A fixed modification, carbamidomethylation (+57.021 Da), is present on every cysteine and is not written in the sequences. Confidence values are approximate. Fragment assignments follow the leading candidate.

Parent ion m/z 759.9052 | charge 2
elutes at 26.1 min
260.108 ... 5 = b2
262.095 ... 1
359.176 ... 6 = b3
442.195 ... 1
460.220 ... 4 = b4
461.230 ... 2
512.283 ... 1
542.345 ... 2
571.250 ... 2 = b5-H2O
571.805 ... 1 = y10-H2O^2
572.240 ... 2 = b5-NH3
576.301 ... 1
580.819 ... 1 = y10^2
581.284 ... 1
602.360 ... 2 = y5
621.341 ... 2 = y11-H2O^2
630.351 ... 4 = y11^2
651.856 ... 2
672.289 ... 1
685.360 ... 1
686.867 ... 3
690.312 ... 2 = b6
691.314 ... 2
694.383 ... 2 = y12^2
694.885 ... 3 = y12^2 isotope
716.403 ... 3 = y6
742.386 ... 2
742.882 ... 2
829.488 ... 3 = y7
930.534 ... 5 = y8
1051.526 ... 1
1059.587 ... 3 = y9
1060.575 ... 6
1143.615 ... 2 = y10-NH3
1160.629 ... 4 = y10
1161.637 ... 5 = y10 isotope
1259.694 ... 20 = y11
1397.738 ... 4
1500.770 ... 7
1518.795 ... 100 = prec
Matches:
1) MQVTETLNEGLKR [near certain]
Modifications: none
Formula: C63H111N19O22S
Theoretical neutral mass: 1517.7872 Da
Mass error: +5.7 ppm
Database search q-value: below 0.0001
Protein: Trigger factor (tig, Q57DK9)
Measured neutral mass: 1517.796 Da
Residues the ladder does not order: E9-R13

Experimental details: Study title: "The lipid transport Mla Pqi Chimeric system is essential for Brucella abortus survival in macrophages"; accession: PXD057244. The sample derives from Brucella abortus. The digestion used trypsin. The peptides were measured on timsTOF Pro.